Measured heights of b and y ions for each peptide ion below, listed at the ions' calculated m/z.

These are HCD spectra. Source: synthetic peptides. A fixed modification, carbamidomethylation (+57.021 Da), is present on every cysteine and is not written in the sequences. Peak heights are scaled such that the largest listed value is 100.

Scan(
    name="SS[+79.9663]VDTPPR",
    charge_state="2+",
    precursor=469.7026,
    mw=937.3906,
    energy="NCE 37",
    peaks=[
    (175.119,27,"y1"),
    (255.038,3,"b2"),
    (272.172,12,"y2"),
    (369.224,61,"y3"),
    (426.187,2,"y7++"),
    (470.272,100,"y4"),
    (585.299,73,"y5"),
    (684.367,6,"y6")
]
)

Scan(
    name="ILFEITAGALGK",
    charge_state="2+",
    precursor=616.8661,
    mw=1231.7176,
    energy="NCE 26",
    peaks=[
    (147.113,1,"y1"),
    (204.134,8,"y2"),
    (227.175,65,"b2"),
    (317.218,5,"y3"),
    (374.244,10,"b3"),
    (388.255,3,"y4"),
    (445.277,13,"y5"),
    (503.286,20,"b4"),
    (503.782,21,"y10++"),
    (516.314,15,"y6"),
    (560.324,3,"y11++"),
    (616.370,4,"b5"),
    (617.362,64,"y7"),
    (730.446,46,"y8"),
    (859.488,38,"y9"),
    (916.514,2,"b9"),
    (1006.557,100,"y10"),
    (1119.641,10,"y11")
]
)

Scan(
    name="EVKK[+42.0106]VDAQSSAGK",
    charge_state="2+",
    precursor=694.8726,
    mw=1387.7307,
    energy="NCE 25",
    peaks=[
    (147.113,4,"y1"),
    (204.134,16,"y2"),
    (229.118,3,"b2"),
    (275.171,6,"y3"),
    (357.213,13,"b3"),
    (362.203,5,"y4"),
    (449.235,12,"y5"),
    (527.319,30,"b4"),
    (577.294,4,"y6"),
    (580.817,100,"y11++"),
    (626.387,15,"b5"),
    (630.351,28,"y12++"),
    (648.331,38,"y7"),
    (741.414,20,"b6"),
    (763.358,50,"y8"),
    (862.427,55,"y9"),
    (940.510,4,"b8"),
    (1032.532,45,"y10"),
    (1160.627,10,"y11"),
    (1185.611,4,"b11")
]
)

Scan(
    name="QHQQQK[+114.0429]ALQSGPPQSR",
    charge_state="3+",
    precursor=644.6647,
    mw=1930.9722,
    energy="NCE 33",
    peaks=[
    (175.119,2,"y1"),
    (262.151,4,"y2"),
    (266.125,8,"b2"),
    (292.661,12,"y5++"),
    (321.172,2,"y6++"),
    (390.210,2,"y3"),
    (394.183,6,"b3"),
    (428.717,3,"y8++"),
    (446.723,4,"b6++"),
    (482.241,6,"b7++"),
    (485.259,1,"y9++"),
    (487.262,14,"y4"),
    (520.778,1,"y10++"),
    (522.242,7,"b4"),
    (538.783,6,"b8++"),
    (584.315,36,"y5"),
    (602.813,1,"b9++"),
    (641.337,48,"y6"),
    (641.847,2,"y11++"),
    (650.300,18,"b5"),
    (728.369,100,"y7"),
    (856.427,61,"y8"),
    (892.438,2,"b6"),
    (963.476,4,"b7"),
    (969.511,27,"y9"),
    (1040.548,14,"y10"),
    (1076.560,2,"b8")
]
)

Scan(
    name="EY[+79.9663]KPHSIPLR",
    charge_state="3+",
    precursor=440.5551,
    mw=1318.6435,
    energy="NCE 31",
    peaks=[
    (175.119,27,"y1"),
    (193.132,8,"y3++"),
    (288.203,3,"y2"),
    (361.719,6,"y6++"),
    (368.147,3,"b5++"),
    (385.256,100,"y3"),
    (410.245,5,"y7++"),
    (474.293,3,"y8++"),
    (498.340,17,"y4"),
    (585.372,43,"y5"),
    (595.808,5,"y9++"),
    (722.431,4,"y6"),
    (819.484,5,"y7")
]
)

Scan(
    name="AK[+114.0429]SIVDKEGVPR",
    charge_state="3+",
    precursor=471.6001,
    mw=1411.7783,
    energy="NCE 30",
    peaks=[
    (175.119,7,"y1"),
    (272.172,14,"y2"),
    (314.182,7,"b2"),
    (343.203,13,"y6++"),
    (371.240,2,"y3"),
    (400.717,12,"y7++"),
    (401.214,7,"b3"),
    (428.262,32,"y4"),
    (450.251,19,"y8++"),
    (506.793,10,"y9++"),
    (514.298,3,"b4"),
    (550.309,100,"y10++"),
    (557.304,33,"y5"),
    (613.367,3,"b5"),
    (671.378,13,"y11++"),
    (685.399,10,"y6"),
    (728.394,3,"b6"),
    (800.426,15,"y7"),
    (899.495,12,"y8"),
    (1012.579,2,"y9"),
    (1099.611,2,"y10")
]
)

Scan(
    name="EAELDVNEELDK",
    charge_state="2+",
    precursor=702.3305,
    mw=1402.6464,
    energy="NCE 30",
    peaks=[
    (147.113,9,"y1"),
    (201.087,26,"b2"),
    (262.140,16,"y2"),
    (330.130,29,"b3"),
    (375.224,14,"y3"),
    (443.214,1,"b4"),
    (504.266,14,"y4"),
    (537.769,4,"y9++"),
    (558.241,1,"b5"),
    (633.309,14,"y5"),
    (657.309,2,"b6"),
    (747.352,60,"y6"),
    (846.420,48,"y7"),
    (961.447,100,"y8"),
    (1074.531,43,"y9"),
    (1203.574,23,"y10"),
    (1274.611,2,"y11")
]
)

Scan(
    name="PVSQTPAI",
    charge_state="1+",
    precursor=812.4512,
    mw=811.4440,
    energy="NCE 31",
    peaks=[
    (197.128,34,"b2"),
    (203.139,5,"y2"),
    (284.160,36,"b3"),
    (300.192,90,"y3"),
    (401.239,37,"y4"),
    (412.219,60,"b4"),
    (513.267,100,"b5"),
    (610.320,6,"b6"),
    (616.330,2,"y6"),
    (681.357,10,"b7")
]
)

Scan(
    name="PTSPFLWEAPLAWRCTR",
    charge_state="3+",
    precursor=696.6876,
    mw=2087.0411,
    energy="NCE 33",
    peaks=[
    (175.119,7,"y1"),
    (199.108,13,"b2"),
    (286.140,7,"b3"),
    (436.197,2,"y3"),
    (530.279,8,"y8++"),
    (565.798,30,"y9++"),
    (630.319,23,"y10++"),
    (643.345,2,"b6"),
    (723.359,61,"y11++"),
    (779.901,48,"y12++"),
    (853.435,25,"y13++"),
    (901.962,100,"y14++"),
    (945.478,68,"y15++"),
    (996.001,38,"y16++"),
    (1059.552,3,"y8"),
    (1130.589,2,"y9")
]
)

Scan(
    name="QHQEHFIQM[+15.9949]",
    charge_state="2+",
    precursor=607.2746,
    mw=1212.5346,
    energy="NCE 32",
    peaks=[
    (166.053,100,"y1"),
    (266.125,15,"b2"),
    (294.112,41,"y2"),
    (330.646,6,"b5++"),
    (404.180,10,"b6++"),
    (407.196,9,"y3"),
    (460.722,13,"b7++"),
    (524.752,8,"b8++"),
    (554.264,5,"y4"),
    (660.285,16,"b5"),
    (691.323,8,"y5"),
    (807.353,22,"b6"),
    (920.437,19,"b7"),
    (948.424,8,"y7"),
    (1048.496,7,"b8")
]
)

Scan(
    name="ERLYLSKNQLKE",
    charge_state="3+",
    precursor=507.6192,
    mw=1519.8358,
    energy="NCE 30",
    peaks=[
    (148.060,100,"y1"),
    (259.153,1,"y4++"),
    (276.155,60,"y2"),
    (281.653,4,"b4++"),
    (286.151,12,"b2"),
    (316.174,7,"y5++"),
    (338.195,3,"b5++"),
    (380.222,16,"y6++"),
    (381.711,5,"b6++"),
    (389.239,16,"y3"),
    (399.235,20,"b3"),
    (423.738,20,"y7++"),
    (445.758,3,"b7++"),
    (480.280,9,"y8++"),
    (502.780,22,"b8++"),
    (517.298,11,"y4"),
    (561.811,2,"y9++"),
    (562.298,90,"b4"),
    (566.809,41,"b9++"),
    (618.353,3,"y10++"),
    (623.351,43,"b10++"),
    (631.341,50,"y5"),
    (675.382,66,"b5"),
    (687.399,49,"b11++"),
    (696.404,14,"y11++"),
    (759.436,11,"y6"),
    (762.414,48,"b6"),
    (846.468,17,"y7"),
    (890.509,13,"b7"),
    (959.552,2,"y8"),
    (1004.552,3,"b8"),
    (1132.611,2,"b9"),
    (1245.695,2,"b10")
]
)

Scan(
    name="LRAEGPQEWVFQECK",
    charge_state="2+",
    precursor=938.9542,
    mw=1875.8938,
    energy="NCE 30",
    peaks=[
    (147.113,13,"y1"),
    (270.192,4,"b2"),
    (307.143,100,"y2"),
    (341.230,2,"b3"),
    (436.186,34,"y3"),
    (441.227,3,"b8++"),
    (470.272,32,"b4"),
    (527.294,4,"b5"),
    (534.267,11,"b9++"),
    (564.245,28,"y4"),
    (583.801,3,"b10++"),
    (711.313,80,"y5"),
    (721.365,3,"b12++"),
    (752.405,16,"b7"),
    (785.886,11,"b13++"),
    (810.381,21,"y6"),
    (865.901,4,"b14++"),
    (881.448,55,"b8"),
    (996.461,24,"y7"),
    (1067.527,32,"b9"),
    (1125.503,8,"y8"),
    (1166.595,81,"b10"),
    (1313.664,36,"b11"),
    (1350.615,4,"y10"),
    (1407.636,10,"y11"),
    (1441.722,28,"b12"),
    (1536.679,3,"y12"),
    (1570.765,34,"b13"),
    (1607.716,3,"y13")
]
)